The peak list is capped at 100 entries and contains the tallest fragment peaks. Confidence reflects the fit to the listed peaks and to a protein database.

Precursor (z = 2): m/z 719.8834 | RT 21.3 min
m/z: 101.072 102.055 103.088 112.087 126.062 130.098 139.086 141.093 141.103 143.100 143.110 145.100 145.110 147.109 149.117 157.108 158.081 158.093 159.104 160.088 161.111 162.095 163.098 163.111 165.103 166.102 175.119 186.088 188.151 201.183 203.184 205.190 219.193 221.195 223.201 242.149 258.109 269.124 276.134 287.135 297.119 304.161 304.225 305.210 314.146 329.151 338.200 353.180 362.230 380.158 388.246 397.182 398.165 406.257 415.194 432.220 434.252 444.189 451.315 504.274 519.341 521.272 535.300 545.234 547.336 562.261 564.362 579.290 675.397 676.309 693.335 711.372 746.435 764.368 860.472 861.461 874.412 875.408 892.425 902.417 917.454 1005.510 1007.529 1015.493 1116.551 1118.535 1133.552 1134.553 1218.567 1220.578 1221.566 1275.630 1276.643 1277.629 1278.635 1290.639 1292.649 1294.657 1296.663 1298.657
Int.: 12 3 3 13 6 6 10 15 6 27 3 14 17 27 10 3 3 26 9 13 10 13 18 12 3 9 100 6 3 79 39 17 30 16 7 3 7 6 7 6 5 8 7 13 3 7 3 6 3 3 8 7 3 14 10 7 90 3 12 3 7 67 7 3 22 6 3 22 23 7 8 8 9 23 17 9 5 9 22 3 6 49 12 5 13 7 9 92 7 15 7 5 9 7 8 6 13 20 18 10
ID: [+304.2054]-ELQANFQER
Estimated probability: 0.99
PTMs: an iTRAQ 8-plex tag on the N-terminus; Calculated mass: 1437.7519 Da; Cleavages seen: 8 of 8; Protein match: Cytochrome C oxidase (MAE_09640, B0JRN6)
Assigned peaks: y1+ (175.119) | y2+ (304.161) | y3+ (432.220) | y4+ (579.290) | y5+ (693.335) | y6+ (764.368) | y7+ (892.425) | y8+ (1005.510) | b1+ (434.252) | b2+ (547.336) | b3+ (675.397) | b4+ (746.435) | b5+ (860.472) | y1-H2O+ (157.108) | y1-NH3+ (158.093) | y2-NH3+ (287.135) | y3-NH3+ (415.194) | y4-NH3+ (562.261) | y5-NH3+ (676.309) | y7-H2O+ (874.412) | y7-NH3+ (875.408) | a1+ (406.257) | a2+ (519.341) | precursor-NH3++ (711.372) | int(QAN) (314.146) | imm(Q) (101.072) | imm(E) (102.055) | imm(R-NH3) (112.087) | intact tag (305.210)

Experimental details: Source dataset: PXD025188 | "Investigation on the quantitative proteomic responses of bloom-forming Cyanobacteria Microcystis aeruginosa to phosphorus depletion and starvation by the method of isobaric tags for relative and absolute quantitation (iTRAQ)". Sample: Microcystis aeruginosa. The sample: strain: FACHB-905; material: cells; medium: BG-11 with varied phosphorus; time: 7 days; mixed conditions: phosphorus 5.4 mg/L (2 replicates), 0.054 mg/L (3 replicates), 0 mg/L (3 replicates); fraction: SCX fraction 5. The sample was digested using trypsin. MS2 spectra: HCD, acquired on Q Exactive HF.